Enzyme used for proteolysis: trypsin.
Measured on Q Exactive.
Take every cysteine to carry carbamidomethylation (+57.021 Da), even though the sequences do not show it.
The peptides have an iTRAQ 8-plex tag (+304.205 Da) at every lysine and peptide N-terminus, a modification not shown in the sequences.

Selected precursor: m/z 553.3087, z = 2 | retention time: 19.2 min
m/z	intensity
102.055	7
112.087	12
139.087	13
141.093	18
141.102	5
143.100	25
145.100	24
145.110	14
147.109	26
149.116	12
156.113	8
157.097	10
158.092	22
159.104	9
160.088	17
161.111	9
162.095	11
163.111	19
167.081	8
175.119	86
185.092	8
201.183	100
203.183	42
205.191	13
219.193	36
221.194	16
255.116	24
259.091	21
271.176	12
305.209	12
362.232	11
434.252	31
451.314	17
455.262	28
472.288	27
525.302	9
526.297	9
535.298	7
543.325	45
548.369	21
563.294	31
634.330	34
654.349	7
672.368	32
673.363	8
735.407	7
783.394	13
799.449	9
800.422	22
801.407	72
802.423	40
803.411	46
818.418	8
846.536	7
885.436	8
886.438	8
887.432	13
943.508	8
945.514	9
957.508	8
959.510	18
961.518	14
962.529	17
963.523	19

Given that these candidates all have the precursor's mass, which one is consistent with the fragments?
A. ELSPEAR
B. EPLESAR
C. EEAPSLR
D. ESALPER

C, that is, EEAPSLR. Matched b and y ions by option: 3 for A, 3 for B, 8 for C and 3 for D.

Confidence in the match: high, 98%
Annotated peaks:
- immonium E, 102.06
- immonium R-NH3, 112.09
- y1-NH3, 158.09
- y1, 175.12
- y2-NH3, 271.18
- b1, 434.25
- y4-NH3, 455.26
- y4, 472.29
- y5-NH3, 526.30
- a2, 535.30
- y5, 543.33
- b2, 563.29
- b3, 634.33
- y6-H2O, 654.35
- y6, 672.37
- b5, 818.42